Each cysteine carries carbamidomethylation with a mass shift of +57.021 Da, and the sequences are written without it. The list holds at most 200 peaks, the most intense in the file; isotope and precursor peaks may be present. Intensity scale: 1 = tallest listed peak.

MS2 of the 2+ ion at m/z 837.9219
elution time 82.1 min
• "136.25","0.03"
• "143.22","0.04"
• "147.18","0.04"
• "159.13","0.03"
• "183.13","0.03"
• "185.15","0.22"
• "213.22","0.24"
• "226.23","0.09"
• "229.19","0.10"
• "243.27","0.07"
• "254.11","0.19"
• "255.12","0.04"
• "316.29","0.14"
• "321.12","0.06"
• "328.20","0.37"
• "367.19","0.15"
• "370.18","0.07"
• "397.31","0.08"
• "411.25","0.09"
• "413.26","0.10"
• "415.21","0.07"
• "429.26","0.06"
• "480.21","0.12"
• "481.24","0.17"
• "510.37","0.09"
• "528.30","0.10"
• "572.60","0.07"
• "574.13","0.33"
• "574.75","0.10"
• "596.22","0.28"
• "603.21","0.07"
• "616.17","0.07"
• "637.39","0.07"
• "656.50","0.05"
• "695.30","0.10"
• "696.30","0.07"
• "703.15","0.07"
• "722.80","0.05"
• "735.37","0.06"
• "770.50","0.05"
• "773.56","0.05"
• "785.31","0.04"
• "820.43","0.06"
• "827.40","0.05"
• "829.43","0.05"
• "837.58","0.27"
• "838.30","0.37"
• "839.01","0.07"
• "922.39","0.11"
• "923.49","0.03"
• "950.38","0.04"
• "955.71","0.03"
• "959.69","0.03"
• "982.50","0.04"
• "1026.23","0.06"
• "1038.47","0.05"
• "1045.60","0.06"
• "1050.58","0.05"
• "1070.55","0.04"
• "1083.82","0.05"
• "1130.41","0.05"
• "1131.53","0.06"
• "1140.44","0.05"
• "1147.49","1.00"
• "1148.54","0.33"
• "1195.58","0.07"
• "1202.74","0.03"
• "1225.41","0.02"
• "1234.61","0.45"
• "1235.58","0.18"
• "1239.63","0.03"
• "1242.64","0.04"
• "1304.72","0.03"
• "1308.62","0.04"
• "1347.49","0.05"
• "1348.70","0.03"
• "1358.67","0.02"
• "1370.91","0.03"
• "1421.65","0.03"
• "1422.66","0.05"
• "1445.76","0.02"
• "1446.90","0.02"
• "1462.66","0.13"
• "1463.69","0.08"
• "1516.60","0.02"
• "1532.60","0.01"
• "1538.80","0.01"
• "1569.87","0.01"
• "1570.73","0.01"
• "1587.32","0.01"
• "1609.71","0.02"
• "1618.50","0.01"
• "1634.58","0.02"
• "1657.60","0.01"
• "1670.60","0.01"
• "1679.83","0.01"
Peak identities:
y1+: 147.18
y3+: 321.12
y4+: 481.24
y5+: 596.22
y6+: 695.30
y8+: 922.39
y9+: 1050.58
y10+: 1147.49
y10++: 574.13
y11+: 1234.61
y13+: 1462.66
b2+: 213.22
b3+: 328.20
b5+: 528.30
b5-H2O+: 510.37
b7-H2O+: 735.37
a2+: 185.15
a4+: 413.26
y8+ iso1: 923.49
y10+ iso1: 1148.54
y11+ iso1: 1235.58
y13+ iso1: 1463.69
Possible peptides:
  LVDLSPQNLVDCSSK - confident
Modifications: only the fixed ones
Precursor error: -0.1 ppm
Share of listed intensity explained: 52%
Bond coverage: 11 of 14
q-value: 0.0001
Neutral mass: 1673.829 Da
Order not fixed by the main ion series: L1-V2, N8-L9

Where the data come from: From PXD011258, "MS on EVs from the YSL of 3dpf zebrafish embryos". The sample derives from Danio rerio. Sample conditions: material: extracellular vesicles. The peptides result from digestion with trypsin. Instrument and fragmentation method: LTQ Orbitrap, HCD. Expect fragment mass errors of up to 0.5 m/z.